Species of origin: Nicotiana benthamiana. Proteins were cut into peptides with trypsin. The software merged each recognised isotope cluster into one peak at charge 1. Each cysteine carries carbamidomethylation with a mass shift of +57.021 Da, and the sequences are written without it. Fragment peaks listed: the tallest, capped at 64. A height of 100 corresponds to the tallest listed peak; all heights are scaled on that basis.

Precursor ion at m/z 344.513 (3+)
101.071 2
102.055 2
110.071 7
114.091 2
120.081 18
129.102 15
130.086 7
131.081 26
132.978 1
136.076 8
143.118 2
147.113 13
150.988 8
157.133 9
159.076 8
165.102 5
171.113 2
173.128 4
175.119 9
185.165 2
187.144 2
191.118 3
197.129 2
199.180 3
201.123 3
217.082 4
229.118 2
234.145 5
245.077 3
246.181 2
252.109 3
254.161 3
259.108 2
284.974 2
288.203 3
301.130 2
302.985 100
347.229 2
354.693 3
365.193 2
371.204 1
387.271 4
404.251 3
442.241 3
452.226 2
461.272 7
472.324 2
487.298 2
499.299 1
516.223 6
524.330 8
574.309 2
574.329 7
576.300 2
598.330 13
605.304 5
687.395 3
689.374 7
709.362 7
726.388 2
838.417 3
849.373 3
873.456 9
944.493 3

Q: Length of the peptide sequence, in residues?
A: Residues: 9.

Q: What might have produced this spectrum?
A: SAFQHNISK (firm, 99%)

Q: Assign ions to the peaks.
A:
101.071	Q immonium
110.071	H immonium
120.081	F immonium
129.102	y1-H2O
130.086	y1-NH3
131.081	a2
147.113	y1
159.076	b2
234.145	y2
347.229	y3
354.693	y6-H2O(2+)
365.193	internal HNI
452.226	internal HNIS
461.272	y4
598.330	y5
709.362	y6-NH3
726.388	y6
873.456	y7
944.493	y8

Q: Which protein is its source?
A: Nuclear pore protein (NbNup93a, W6JPQ7), residues 267 to 275.